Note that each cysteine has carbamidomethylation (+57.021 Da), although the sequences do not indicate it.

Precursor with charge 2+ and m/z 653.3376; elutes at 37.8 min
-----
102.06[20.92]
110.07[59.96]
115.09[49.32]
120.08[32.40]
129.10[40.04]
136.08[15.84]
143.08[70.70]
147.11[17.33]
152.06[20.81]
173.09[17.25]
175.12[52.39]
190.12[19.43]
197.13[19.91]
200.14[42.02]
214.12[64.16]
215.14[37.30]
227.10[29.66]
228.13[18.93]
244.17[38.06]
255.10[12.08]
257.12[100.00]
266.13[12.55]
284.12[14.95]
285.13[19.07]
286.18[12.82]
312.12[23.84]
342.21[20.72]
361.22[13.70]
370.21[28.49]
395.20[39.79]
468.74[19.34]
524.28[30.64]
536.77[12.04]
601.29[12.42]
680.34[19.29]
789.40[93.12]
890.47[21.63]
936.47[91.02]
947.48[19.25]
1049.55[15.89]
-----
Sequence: (carb)-VNIFHQYSVR
Certainty: 99%
Elemental formula: C59H88N18O16
Calculated monoisotopic mass: 1304.6626 Da
Precursor mass error: -1.5 ppm
Matched intensity: 64%
Backbone bonds with an ion: 7 of 9
Protein match: Protein S100-A12 (S100A12, P80511)
Species: Homo sapiens
Order not fixed by the main ion series: H5-Q6, S8-V9
Peak labels: 175.12 y1, 361.22 y3, 524.28 y4, 789.40 y6, 395.20 y6 2+, 936.47 y7, 468.74 y7 2+, 1049.55 y8, 143.08 b1, 257.12 b2, 370.21 b3, 115.09 a1, 342.21 a3, 200.14 NI-CO internal, 228.13 NI internal, 266.13 HQ internal, 285.13 FH internal, 110.07 imm. H, 120.08 imm. F, 136.08 imm. Y

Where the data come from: This one is from Homo sapiens. Experimental condition: material: lung tissue; clinical group: lung squamous cell carcinoma tumor; method: label-free LC-MS/MS, Q Exactive, basic reversed-phase fractionation; fraction: bRPLC fraction 05. Fragment ions were generated by HCD.